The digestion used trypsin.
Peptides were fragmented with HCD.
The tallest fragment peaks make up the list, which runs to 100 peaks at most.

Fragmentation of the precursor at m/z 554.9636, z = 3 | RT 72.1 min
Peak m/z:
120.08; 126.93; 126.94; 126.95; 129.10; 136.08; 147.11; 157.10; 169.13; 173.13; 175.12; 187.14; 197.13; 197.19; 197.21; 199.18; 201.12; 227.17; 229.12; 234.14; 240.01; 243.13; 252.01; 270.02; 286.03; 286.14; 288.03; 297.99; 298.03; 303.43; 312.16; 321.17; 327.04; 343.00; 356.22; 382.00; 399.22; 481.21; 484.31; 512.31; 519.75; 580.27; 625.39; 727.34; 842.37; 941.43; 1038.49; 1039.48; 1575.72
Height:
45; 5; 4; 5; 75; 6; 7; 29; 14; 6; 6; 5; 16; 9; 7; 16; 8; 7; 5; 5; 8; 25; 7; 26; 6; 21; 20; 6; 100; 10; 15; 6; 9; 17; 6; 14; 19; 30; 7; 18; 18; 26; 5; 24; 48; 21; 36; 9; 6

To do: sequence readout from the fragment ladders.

With m/z 554.9636 and charge 3+, the precursor has a neutral mass of 1661.869 Da.

y fragments, read from the C-terminus, starting with one water and one proton (19.018):
y1 147.11: +128.09 = K
y2 234.14: +87.03 = S
y3 321.17: +87.03 = S
y4 481.21: +160.04 = C(+57.02)
y5 580.27: +99.06 = V
y6 727.34: +147.07 = F
y7 842.37: +115.03 = D
y8 941.43: +99.06 = V
y9 1038.49: +97.06 = P
From the last y ion to the intact peptide (MH+): 624.39 = an unassigned stretch

Reading the b ions from the N-terminus, with a proton (1.007) as the start:
b ion 157.10: +156.09 = a gap, perhaps R, or G + V
b ion 286.14: +129.04 = E
b ion 399.22: +113.08 = L/I
b ion 512.31: +113.09 = L/I
b ion 625.39: +113.08 = L/I

Sequence with mass gaps: [156.09 Da]ELLLPVDFVC(cam)SSK. Each L may be isoleucine.

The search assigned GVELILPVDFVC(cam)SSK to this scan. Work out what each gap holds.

GV accounts for the 156.09 gap (calc. 156.090).
Total: 1661.870 Da calculated, 1661.869 Da from the precursor.

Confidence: 99%
Fragment matches:
ion	m/z
imm(F)	120.08
a2	129.10
y1	147.11
b2	157.10
internal-PV-CO	169.13
internal-PV	197.13
internal-LI-CO	199.18
internal-VE-CO	201.12
internal-LI	227.17
internal-VE	229.12
y2	234.14
internal-EL	243.13
b3	286.14
y3	321.17
internal-ELI	356.22
b4	399.22
y4	481.21
a5	484.31
b5	512.31
y9(2+)	519.75
y5	580.27
b6	625.39
y6	727.34
y7	842.37
y8	941.43
y9	1038.49